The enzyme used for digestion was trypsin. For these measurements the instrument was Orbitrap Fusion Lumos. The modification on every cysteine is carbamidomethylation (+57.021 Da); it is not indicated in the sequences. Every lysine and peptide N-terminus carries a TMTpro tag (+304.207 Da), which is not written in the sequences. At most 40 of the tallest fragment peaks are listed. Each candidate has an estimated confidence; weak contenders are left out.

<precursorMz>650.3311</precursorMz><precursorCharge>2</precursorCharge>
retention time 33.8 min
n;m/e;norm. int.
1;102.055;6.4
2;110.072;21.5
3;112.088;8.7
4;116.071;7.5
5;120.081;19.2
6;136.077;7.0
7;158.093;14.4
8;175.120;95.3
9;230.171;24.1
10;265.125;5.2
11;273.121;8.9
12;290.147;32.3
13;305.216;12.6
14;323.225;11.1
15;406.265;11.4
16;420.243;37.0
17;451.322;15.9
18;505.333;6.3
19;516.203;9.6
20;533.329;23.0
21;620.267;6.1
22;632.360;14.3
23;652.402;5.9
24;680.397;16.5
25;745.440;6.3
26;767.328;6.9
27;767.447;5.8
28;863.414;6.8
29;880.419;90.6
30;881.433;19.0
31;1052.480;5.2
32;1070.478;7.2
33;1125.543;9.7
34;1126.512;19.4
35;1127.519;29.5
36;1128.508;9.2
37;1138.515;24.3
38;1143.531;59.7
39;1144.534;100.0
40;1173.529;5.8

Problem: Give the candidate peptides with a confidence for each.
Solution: DIFSNEDR (prob. 99%)

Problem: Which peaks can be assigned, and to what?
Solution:
mz,ion
175.120,y1
290.147,y2
620.267,y5
767.328,y6
880.419,y7
420.243,b1
533.329,b2
680.397,b3
1125.543,b7
158.093,y1-NH3
273.121,y2-NH3
516.203,y4-NH3
505.333,a2
652.402,a3
102.055,E immonium
112.088,R-NH3 immonium
120.081,F immonium
305.216,tag ion

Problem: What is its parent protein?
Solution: Sodium/potassium/calcium exchanger 3 (Slc24a3, Q99PD7), residues 97 to 104.

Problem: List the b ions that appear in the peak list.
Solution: b1, b2, b3 and b7.

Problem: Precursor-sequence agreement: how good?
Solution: +3.8 ppm, based on a calculated m/z of 650.3286.

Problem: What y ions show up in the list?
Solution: y1, y2, y5, y6 and y7.